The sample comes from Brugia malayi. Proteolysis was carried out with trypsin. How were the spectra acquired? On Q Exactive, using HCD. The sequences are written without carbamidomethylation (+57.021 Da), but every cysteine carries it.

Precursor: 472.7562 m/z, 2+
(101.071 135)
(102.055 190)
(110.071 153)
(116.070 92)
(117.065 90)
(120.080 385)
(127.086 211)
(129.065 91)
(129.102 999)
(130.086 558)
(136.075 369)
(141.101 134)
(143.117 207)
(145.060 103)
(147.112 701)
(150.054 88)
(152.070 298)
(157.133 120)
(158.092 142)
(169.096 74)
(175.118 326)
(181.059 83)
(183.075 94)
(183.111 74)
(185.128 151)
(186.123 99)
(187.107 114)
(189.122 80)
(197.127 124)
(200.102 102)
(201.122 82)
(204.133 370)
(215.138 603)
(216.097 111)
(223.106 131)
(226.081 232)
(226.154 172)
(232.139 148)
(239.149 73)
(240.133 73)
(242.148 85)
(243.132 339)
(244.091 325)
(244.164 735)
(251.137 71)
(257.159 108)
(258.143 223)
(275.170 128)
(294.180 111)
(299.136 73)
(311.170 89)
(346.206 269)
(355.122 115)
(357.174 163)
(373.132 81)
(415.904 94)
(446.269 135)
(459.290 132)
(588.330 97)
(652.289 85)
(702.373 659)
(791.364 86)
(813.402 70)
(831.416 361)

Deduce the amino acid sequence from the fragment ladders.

The precursor at m/z 472.7562 with charge 2+ has a neutral mass of 943.498 Da.

y series | from C-terminus | start H2O + H+ (19.018):
y1 147.112: +128.094 = K
y2 275.170: +128.058 = Q
y3 346.206: +71.036 = A
y4 459.290: +113.084 = L/I
y5 588.330: +129.040 = E
y6 702.373: +114.043 = N
y7 831.416: +129.043 = E
Step from the final y ion to the whole peptide (MH+): 113.09 = L/I

Beginning at a proton (1.007), read the b ions from the N-terminus:
b2 243.132: +242.125 = possibly E + L/I, or K + N
b3 357.174: +114.042 = N

Result: IENEIAQK, 943.497 Da (calculated). These steps cannot tell L from I.

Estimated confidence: 99%
Peak identities: 101.071 -> immonium Q; 102.055 -> immonium E; 129.102 -> y1-H2O; 130.086 -> y1-NH3; 147.112 -> y1; 215.138 -> a2; 243.132 -> b2; 257.159 -> y2-H2O; 258.143 -> y2-NH3; 275.170 -> y2; 346.206 -> y3; 355.122 -> internal-ENE-H2O; 357.174 -> b3; 373.132 -> internal-ENE; 459.290 -> y4; 588.330 -> y5; 702.373 -> y6; 813.402 -> y7-H2O; 831.416 -> y7